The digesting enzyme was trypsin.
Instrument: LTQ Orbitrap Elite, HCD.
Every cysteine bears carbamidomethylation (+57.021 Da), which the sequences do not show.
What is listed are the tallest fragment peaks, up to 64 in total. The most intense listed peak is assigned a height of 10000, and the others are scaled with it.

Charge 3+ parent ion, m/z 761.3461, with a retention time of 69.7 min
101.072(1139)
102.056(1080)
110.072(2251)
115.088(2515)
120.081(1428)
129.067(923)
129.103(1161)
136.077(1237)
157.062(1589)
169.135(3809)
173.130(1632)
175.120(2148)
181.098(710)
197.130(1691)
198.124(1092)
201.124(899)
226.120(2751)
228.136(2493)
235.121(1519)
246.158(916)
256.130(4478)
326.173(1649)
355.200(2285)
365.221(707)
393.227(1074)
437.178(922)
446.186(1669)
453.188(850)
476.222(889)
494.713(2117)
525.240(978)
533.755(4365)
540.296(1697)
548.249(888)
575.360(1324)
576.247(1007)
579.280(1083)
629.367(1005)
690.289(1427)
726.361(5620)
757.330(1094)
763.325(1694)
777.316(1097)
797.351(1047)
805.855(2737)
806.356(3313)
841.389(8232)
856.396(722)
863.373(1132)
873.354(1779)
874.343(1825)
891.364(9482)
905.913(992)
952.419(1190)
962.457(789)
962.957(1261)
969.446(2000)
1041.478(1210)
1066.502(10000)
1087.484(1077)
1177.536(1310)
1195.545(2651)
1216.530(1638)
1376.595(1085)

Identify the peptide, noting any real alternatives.
SSTYHNSNPVEPQN[Deamidated]GEFFAR
P(correct): 99%

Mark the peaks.
* 175.120 = y(1)
* 246.158 = y(2)
* 393.227 = y(3)
* 540.296 = y(4)
* 726.361 = y(6)
* 841.389 = y(7)
* 969.446 = y(8)
* 1066.502 = y(9)
* 533.755 = y(9)²⁺
* 1195.545 = y(10)
* 576.247 = b(5)
* 690.289 = b(6)
* 777.316 = b(7)
* 891.364 = b(8)
* 446.186 = b(8)²⁺
* 494.713 = b(9)²⁺
* 1087.484 = b(10)
* 1216.530 = b(11)
* 952.419 = y(8)-NH3
* 476.222 = y(8)-H2O²⁺
* 525.240 = y(9)-NH3²⁺
* 1177.536 = y(10)-H2O
* 157.062 = b(2)-H2O
* 873.354 = b(8)-H2O
* 874.343 = b(8)-NH3
* 437.178 = b(8)-H2O²⁺
* 548.249 = a(5)
* 863.373 = a(8)
* 169.135 = internal PV-CO
* 197.130 = internal PV
* 198.124 = internal PQ-CO
* 226.120 = internal PQ
* 326.173 = internal PVE
* 453.188 = internal HNSN
* 101.072 = imm(Q)
* 102.056 = imm(E)
* 110.072 = imm(H)
* 120.081 = imm(F)
* 136.077 = imm(Y)

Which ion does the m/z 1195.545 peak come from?
The signal at m/z 1195.545 corresponds to y(10), namely the last 10 residues (EPQNGEFFAR), charge 1+.

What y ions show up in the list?
y1, y2, y3, y4, y6, y7, y8, y9 and y10.

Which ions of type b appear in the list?
b5, b6, b7, b8, b9, b10 and b11.